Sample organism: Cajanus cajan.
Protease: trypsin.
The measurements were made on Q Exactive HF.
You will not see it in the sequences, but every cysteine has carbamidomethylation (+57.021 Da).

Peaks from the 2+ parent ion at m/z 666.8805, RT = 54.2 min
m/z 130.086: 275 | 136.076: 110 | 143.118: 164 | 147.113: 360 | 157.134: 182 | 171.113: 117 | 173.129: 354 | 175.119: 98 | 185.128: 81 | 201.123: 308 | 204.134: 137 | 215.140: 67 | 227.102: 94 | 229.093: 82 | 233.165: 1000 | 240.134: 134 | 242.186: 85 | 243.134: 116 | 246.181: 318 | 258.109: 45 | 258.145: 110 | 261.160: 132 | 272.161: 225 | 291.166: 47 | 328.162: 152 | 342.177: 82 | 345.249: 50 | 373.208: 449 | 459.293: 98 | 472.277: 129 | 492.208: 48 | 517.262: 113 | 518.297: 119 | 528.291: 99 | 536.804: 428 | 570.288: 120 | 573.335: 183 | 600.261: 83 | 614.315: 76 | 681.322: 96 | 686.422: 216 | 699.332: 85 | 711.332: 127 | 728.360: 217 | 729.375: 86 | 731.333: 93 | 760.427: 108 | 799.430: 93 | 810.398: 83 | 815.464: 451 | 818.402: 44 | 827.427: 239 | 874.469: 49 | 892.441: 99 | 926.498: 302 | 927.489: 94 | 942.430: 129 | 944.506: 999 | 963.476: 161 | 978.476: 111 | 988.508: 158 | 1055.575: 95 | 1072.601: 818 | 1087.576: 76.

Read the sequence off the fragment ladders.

A neutral mass of 1331.746 Da follows from the precursor at m/z 666.8805 with charge 2+.

y ions in order from the C-terminus, measured from water plus a proton (19.018):
y1 147.113: +128.095 = K
y2 246.181: +99.068 = V
y3 345.249: +99.068 = V
y4 459.293: +114.044 = N
y5 573.335: +114.042 = N
y6 686.422: +113.087 = L/I
y7 815.464: +129.042 = E
y8 944.506: +129.042 = E
y9 1072.601: +128.095 = K
Between the last y ion and the whole peptide (MH+): 260.15 = a gap that fits F + L/I (order open)

Series: b; read from: N-terminus; start: a proton (1.007):
b2 261.160: +260.153 = a gap that fits F + L/I (order open)
b4 518.297: +257.137 = a gap that fits E + K, or R + T (order open)
b6 760.427: +242.130 = a gap that fits E + L/I, or K + N (order open)
b7 874.469: +114.042 = N
b8 988.508: +114.039 = N
b9 1087.576: +99.068 = V
From the final b ion to the whole peptide (MH+ minus water): 227.17 = a gap that fits K + V (order open)

Combined: <gap 260.153>KEELNNVVK. These steps give only the mass of each gap. Mass does not tell L from I, so L stands for either.

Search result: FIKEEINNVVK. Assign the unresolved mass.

260.153: FI, 260.152 by calculation
Whole peptide: calculated 1331.745 Da, measured 1331.746.

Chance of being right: 0.99
Annotated peaks: y1-NH3 at 130.086; y1 at 147.113; internal EI-CO at 215.140; internal NN at 229.093; a2 at 233.165; internal KE-H2O at 240.134; internal IK at 242.186; internal EI at 243.134; y2 at 246.181; internal KE at 258.145; b2 at 261.160; internal NNV at 328.162; internal INN at 342.177; y3 at 345.249; y4 at 459.293; b4 at 518.297; y9-NH3++ at 528.291; y9++ at 536.804; y5 at 573.335; y6 at 686.422; b6 at 760.427; y7 at 815.464; b7 at 874.469; y8-H2O at 926.498; y8 at 944.506; b8 at 988.508; y9-NH3 at 1055.575; y9 at 1072.601; b9 at 1087.576